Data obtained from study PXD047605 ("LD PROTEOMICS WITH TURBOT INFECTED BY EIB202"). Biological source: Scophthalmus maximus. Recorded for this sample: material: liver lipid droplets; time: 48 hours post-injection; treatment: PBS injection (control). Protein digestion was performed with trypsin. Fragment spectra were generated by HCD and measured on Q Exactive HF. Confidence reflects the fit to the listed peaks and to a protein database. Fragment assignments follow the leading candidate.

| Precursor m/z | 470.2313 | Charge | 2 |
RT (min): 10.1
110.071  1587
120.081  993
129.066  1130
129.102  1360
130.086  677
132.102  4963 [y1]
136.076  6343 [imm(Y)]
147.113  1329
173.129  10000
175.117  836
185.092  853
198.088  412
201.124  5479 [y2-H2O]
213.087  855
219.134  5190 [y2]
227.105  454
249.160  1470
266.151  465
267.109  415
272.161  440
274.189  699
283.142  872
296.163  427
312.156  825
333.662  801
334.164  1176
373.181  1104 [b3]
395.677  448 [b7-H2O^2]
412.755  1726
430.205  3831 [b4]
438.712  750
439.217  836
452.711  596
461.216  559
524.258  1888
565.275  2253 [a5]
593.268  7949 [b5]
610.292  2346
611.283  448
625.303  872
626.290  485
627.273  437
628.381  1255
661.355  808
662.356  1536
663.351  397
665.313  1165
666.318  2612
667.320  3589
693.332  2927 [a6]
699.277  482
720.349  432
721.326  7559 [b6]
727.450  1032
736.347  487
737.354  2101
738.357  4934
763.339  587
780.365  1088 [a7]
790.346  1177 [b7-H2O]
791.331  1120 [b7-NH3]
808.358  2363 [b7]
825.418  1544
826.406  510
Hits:
1. RTDGYQSL - 0.98
Mods: none | Theoretical neutral mass: 938.4458 Da | Mass error: +2.4 ppm | Share of listed intensity explained: 46% | Bond coverage: 5 of 7 | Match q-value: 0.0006 | Precursor neutral mass: 938.448 Da | Residues whose order the peaks leave open: R1-D3
Likely interfering peptide: SLAPEYEK [z=2] - 147.113 (y1); 272.161 (b3); 439.217 (y3); 665.313 (y5); 736.347 (y6)